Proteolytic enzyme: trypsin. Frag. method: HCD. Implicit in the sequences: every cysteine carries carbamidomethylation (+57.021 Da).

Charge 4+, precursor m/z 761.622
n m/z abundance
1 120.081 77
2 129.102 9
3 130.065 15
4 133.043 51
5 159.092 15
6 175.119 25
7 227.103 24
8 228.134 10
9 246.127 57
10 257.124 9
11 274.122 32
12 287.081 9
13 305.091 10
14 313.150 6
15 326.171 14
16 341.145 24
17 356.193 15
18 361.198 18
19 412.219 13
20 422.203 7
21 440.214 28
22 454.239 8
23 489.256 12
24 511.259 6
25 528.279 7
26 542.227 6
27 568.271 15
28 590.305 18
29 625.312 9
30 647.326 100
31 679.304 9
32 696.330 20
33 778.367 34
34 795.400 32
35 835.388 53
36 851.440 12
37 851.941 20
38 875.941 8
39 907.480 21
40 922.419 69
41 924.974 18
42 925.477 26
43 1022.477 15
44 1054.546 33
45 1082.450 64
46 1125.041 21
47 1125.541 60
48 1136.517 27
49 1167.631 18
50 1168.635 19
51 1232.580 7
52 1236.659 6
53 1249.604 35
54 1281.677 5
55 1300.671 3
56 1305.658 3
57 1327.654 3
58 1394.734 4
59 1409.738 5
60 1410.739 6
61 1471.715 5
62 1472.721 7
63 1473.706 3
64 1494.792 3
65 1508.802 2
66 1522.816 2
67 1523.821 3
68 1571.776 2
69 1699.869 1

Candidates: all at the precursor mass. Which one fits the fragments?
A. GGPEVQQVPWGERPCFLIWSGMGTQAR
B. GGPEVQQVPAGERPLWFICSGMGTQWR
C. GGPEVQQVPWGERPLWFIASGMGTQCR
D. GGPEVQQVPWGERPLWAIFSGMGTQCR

B; GGPEVQQVPAGERPLWFICSGMGTQWR. Looking at matched b and y ions, we get 7 for A, 18 for B, 7 for C and 7 for D.

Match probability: 99%
Peaks accounted for:
647.326  y5
120.081  immonium F
922.419  y8
1082.450  y9
246.127  IC-CO internal
835.388  y7
133.043  immonium C(cam)
778.367  y6
274.122  IC internal
795.400  b8
440.214  b5
925.477  b17 2+ isotope
175.119  y1
227.103  PE internal
341.145  b4
1125.041  y19 2+
696.330  b7
851.941  b16 2+ isotope
590.305  y4
924.974  b17 2+
361.198  y2
568.271  b6
159.092  immonium W
356.193  VQQ internal
326.171  PEV internal
412.219  a5
489.256  y3
851.440  b16 2+
228.134  VQ internal
305.091  CSG internal
679.304  b7-NH3
287.081  CSG-H2O internal
257.124  QQ internal
422.203  b5-H2O
511.259  PAGER internal
313.150  a4
1305.658  b13